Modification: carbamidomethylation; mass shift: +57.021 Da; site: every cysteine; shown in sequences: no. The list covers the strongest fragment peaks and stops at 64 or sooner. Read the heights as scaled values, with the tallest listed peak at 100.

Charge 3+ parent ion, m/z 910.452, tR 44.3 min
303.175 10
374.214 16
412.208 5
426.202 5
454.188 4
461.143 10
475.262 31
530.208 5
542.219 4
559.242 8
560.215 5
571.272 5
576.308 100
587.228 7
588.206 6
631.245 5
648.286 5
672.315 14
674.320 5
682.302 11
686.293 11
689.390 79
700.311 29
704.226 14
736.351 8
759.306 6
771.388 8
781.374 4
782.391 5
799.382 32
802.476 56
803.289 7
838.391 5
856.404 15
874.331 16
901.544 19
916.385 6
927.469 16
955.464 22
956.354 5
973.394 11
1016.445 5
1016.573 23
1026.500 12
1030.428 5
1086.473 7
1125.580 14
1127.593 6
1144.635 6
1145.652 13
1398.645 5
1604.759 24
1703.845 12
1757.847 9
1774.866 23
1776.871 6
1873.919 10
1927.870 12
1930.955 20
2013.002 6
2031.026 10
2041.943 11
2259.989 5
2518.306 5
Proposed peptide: LDEGDGIVGVAVCNADQDVLLTTAAGR - 99%
Mods: only the fixed ones | Matched intensity: 75% | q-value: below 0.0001 | Protein match: DNA gyrase subunit A (gyrA, A0A0H3C8L4) | Protein positions: 679-705 | Protein's organism: Caulobacter vibrioides | Residues the ladder does not order: L1-D5, C13-D16, A25-R27
Assignments:
mz,ion
303.175,y3
374.214,y4
461.143,CNAD internal
475.262,y5
530.208,b5
576.308,y6
587.228,b6
672.315,a7
682.302,b7-H2O
689.390,y7
700.311,b7
771.388,a8
781.374,b8-H2O
799.382,b8
802.476,y8
838.391,b9-H2O
856.404,b9
901.544,y9
927.469,a10
955.464,b10
1016.573,y10
1026.500,b11
1125.580,b12
1127.593,y11-NH3
1144.635,y11
1604.759,y15
1703.845,y16
1757.847,y17-NH3
1774.866,y17
1873.919,y18
1927.870,b19
1930.955,y19
2013.002,y20-NH3

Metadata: Sampled organism(s): Caulobacter vibrioides NA1000. Conditions of this sample: strain: NA1000; material: whole cells. Digestion: trypsin. For these measurements the instrument was timsTOF Pro.